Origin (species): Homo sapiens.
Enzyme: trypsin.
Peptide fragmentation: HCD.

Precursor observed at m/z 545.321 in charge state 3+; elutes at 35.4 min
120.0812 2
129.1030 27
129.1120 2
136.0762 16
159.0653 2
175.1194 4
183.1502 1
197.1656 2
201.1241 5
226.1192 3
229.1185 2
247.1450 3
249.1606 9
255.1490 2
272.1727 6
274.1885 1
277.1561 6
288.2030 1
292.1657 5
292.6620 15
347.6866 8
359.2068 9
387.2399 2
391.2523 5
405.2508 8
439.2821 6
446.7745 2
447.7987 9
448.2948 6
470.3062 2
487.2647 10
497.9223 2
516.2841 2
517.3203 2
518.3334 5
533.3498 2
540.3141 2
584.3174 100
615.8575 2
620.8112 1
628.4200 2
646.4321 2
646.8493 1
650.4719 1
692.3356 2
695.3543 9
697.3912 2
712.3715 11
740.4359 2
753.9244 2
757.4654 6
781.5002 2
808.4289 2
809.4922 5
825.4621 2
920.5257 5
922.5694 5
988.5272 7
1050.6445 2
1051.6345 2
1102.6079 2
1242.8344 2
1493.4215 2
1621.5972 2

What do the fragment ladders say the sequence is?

The precursor ion at m/z 545.321 carries charge 3+, so its neutral mass is 1632.941 Da.

y ladder (C-terminus first), start = water + proton (19.018):
y1 175.1194: +156.1016 = R
y2 272.1727: +97.0533 = P
y3 359.2068: +87.0341 = S
y4 487.2647: +128.0579 = Q
y5 584.3174: +97.0527 = P
y6 712.3715: +128.0541 = Q
y7 825.4621: +113.0906 = L/I
y8 988.5272: +163.0651 = Y
What remains between the final y ion and the whole peptide (MH+)? 645.42 = unidentified residues

Reading the b ions from the N-terminus, with a proton (1.007) as the start:
b(n) 405.2508: +404.2435 = unidentified residues
b(n) 533.3498: +128.0990 = K
b(n) 646.4321: +113.0823 = L/I
b(n) 809.4922: +163.0601 = Y
b(n) 922.5694: +113.0772 = L/I
b(n) 1050.6445: +128.0751 = Q

Result: (404.2435 Da)KLYLQPQSPR, incomplete where a mass is shown. L is written for L/I.

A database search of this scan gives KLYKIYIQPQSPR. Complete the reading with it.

404.2435 Da is KLY, whose residues add up to 404.242.
The peptide's calculated mass is 1632.935 Da.

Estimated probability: 0.99
Explained peaks:
Imm-Y	136.0762
y1+	175.1194
int(QP)	226.1192
int(LY-CO)	249.1606
y2-NH3+	255.1490
y2+	272.1727
int(LY)	277.1561
int(YK)	292.1657
y5++	292.6620
y6-H2O++	347.6866
y3+	359.2068
b3-H2O+	387.2399
b3+	405.2508
y4+	487.2647
int(LYKI)	518.3334
b4+	533.3498
y5+	584.3174
b5-H2O+	628.4200
b5+	646.4321
y6-NH3+	695.3543
y6+	712.3715
a6+	781.5002
y7-NH3+	808.4289
b6+	809.4922
y7+	825.4621
b7+	922.5694
y8+	988.5272
b8+	1050.6445